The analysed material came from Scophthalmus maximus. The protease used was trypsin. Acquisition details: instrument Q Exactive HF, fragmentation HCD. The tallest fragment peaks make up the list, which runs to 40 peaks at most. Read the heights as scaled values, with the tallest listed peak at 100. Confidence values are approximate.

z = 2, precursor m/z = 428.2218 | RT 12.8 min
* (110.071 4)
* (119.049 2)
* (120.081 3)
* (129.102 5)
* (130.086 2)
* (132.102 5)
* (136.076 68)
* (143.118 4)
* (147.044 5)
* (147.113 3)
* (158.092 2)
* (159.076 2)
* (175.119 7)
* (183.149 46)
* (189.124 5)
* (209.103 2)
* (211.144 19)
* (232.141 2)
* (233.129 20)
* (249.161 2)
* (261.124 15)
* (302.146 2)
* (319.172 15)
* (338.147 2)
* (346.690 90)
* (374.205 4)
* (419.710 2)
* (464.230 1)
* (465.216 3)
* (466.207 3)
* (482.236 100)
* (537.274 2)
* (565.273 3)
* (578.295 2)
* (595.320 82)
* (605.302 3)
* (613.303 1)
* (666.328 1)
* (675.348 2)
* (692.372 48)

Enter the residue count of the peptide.
Its length is 7 residues.

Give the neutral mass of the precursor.
854.429 Da; that is (m/z − 1.00728) times 2.

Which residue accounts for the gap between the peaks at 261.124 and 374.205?
Here the gap is 113.081, a match for leucine or isoleucine (L/I) with its residue mass of 113.084.

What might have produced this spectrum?
YPIYSGR - 99%

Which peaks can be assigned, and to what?
136.076: Y immonium, 158.092: y1-NH3, 175.119: y1, 183.149: internal PI-CO, 211.144: internal PI, 232.141: y2, 233.129: a2, 261.124: b2, 302.146: y3-NH3, 319.172: y3, 346.690: y6(2+), 374.205: b3, 419.710: p-NH3(2+), 482.236: y4, 537.274: b4, 578.295: y5-NH3, 595.320: y5, 675.348: y6-NH3, 692.372: y6

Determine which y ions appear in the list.
y1, y2, y3, y4, y5 and y6.

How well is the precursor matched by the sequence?
The error is +0.5 ppm relative to the theoretical m/z of 428.2216.

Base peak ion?
m/z 482.236 is y4: the last 4 residues (YSGR), charge 1+.